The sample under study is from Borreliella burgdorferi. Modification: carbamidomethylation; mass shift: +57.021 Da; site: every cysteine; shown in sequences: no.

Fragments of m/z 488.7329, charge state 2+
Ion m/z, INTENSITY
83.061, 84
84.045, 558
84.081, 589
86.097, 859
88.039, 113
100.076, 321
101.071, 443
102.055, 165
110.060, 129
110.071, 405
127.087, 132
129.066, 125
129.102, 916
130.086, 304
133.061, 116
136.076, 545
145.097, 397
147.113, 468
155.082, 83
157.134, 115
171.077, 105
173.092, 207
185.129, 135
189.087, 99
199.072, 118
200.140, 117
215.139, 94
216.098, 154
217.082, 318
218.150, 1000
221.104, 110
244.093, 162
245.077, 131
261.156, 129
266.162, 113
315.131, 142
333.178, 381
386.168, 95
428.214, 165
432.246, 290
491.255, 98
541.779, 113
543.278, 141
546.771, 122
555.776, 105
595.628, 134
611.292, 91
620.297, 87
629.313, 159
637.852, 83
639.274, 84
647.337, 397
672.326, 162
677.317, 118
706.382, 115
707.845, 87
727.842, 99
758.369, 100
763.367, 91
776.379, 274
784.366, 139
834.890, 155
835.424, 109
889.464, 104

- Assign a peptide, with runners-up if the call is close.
  [Acetyl]-GTNIESGEK
ID confidence: 99%
Alternative assignments: n/a

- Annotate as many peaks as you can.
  [(84.045, "immonium E-H2O"), (84.081, "immonium K-NH3"), (86.097, "immonium L/I"), (102.055, "immonium E"), (129.102, "y1-H2O"), (130.086, "y1-NH3"), (147.113, "y1"), (173.092, "a2"), (315.131, "b3"), (333.178, "y3"), (428.214, "b4"), (758.369, "y7-H2O"), (776.379, "y7")]

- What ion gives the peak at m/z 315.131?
  m/z 315.131 is assigned as b3, that is, the first 3 residues (GTN), charge 1+.

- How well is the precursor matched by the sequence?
  The calculated m/z equals 488.7327; accordingly, the error equals +0.4 ppm.

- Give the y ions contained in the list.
  y1, y3 and y7.

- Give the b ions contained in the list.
  b3 and b4.